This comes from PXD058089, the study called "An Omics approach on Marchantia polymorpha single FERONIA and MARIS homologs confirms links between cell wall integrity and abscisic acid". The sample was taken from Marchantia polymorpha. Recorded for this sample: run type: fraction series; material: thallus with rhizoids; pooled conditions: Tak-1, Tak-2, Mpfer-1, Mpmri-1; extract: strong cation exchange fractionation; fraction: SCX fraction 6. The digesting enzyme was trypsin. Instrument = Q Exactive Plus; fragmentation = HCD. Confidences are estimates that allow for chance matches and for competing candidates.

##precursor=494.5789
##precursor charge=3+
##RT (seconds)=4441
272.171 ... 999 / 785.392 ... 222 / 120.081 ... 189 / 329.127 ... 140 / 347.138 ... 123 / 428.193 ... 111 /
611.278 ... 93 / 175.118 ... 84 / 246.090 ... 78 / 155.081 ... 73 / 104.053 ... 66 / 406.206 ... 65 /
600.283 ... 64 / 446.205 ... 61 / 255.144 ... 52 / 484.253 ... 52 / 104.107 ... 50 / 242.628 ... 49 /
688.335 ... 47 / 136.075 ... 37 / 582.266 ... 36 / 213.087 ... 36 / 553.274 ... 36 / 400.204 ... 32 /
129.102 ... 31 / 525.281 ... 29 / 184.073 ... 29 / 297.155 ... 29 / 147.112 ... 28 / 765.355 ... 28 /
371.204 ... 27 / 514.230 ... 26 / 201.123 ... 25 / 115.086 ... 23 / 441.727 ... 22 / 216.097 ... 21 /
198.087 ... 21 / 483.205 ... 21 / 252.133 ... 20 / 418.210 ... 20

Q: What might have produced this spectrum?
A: MNTVPGPPGFPDPR (0.99)

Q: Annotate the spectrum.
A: 104.053 M immonium; 120.081 F immonium; 155.081 internal-PG; 175.118 y1; 198.087 internal-NT-H2O; 201.123 internal-TV; 213.087 internal-PD; 216.097 internal-NT; 242.628 y4++; 246.090 b2; 252.133 internal-PGP; 255.144 y2-NH3; 272.171 y2; 329.127 b3-H2O; 347.138 b3; 406.206 internal-PGPPG; 418.210 a4; 428.193 b4-H2O; 441.727 y8++; 446.205 b4; 484.253 y4; 514.230 internal-PGFPD; 553.274 internal-PGPPGF; 582.266 b6-H2O; 600.283 b6; 611.278 internal-PPGFPD; 688.335 y6; 785.392 y7